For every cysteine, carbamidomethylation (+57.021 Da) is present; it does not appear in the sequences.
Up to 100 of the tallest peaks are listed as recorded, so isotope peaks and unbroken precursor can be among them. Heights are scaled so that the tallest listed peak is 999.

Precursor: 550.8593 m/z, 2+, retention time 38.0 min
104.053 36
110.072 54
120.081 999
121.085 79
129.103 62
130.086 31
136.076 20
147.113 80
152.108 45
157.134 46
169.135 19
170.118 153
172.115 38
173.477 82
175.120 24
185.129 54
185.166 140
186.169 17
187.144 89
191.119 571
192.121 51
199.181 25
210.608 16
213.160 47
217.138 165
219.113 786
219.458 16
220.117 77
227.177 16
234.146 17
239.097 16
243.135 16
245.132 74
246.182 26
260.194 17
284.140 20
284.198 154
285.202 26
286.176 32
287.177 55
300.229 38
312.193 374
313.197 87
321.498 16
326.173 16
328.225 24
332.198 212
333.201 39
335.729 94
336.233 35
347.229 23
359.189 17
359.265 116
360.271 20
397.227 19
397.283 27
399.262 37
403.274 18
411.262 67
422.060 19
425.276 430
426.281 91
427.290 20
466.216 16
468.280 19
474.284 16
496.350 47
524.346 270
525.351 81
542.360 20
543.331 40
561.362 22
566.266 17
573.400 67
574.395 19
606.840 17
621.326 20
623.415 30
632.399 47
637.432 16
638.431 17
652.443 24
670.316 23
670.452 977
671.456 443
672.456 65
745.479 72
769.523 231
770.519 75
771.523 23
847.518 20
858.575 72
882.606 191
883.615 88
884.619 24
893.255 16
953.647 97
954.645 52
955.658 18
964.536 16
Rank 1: FALVPK[hydroxyisobutyryl]LVK
ID confidence: probable
Chemical formula: C55H93N11O12
Monoisotopic mass: 1099.7005 Da
Error: +3.2 ppm
Cleavages seen: 8 of 8
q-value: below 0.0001
From protein: Synapse-associated protein 1 (Syap1, Q9D5V6)
Taxon: Mus musculus
Marked peaks: 120.08 is imm. F; 670.45 is y5; 219.11 is b2; 191.12 is a2; 671.46 is y5 M+1; 425.28 is internal-PK[hydroxyisobutyryl]L; 312.19 is internal-PK[hydroxyisobutyryl]; 524.35 is internal-LVPK[hydroxyisobutyryl]; 769.52 is y6; 332.20 is b3; 882.61 is y7; 284.20 is internal-ALV; 185.17 is internal-LV-CO; 359.27 is y3; 953.65 is y8; 335.73 is y5++; 426.28 is internal-PK[hydroxyisobutyryl]L M+1; 883.62 is y7 M+1; 313.20 is internal-PK[hydroxyisobutyryl] M+1; 525.35 is internal-LVPK[hydroxyisobutyryl] M+1; 147.11 is y1; 121.09 is imm. F M+1; 220.12 is b2 M+1; 573.40 is y4; 411.26 is internal-VPK[hydroxyisobutyryl]; 672.46 is y5 M+2; 129.10 is y1-H2O; 185.13 is internal-AL; 954.65 is y8 M+1; 192.12 is a2 M+1; 213.16 is internal-LV; 157.13 is internal-AL-CO; 333.20 is b3 M+1; 300.23 is internal-K[hydroxyisobutyryl]L-CO; 336.23 is y5++ M+1; 130.09 is y1-NH3; 246.18 is y2; 285.20 is internal-ALV M+1; 328.23 is internal-K[hydroxyisobutyryl]L; 884.62 is y7 M+2; 360.27 is y3 M+1; 427.29 is internal-K[hydroxyisobutyryl]LV; 186.17 is internal-LV-CO M+1

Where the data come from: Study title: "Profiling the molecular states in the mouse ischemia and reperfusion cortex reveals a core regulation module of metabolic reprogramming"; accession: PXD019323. Sample from Mus musculus. Digested with trypsin. Run on Q Exactive Plus, fragmented with HCD.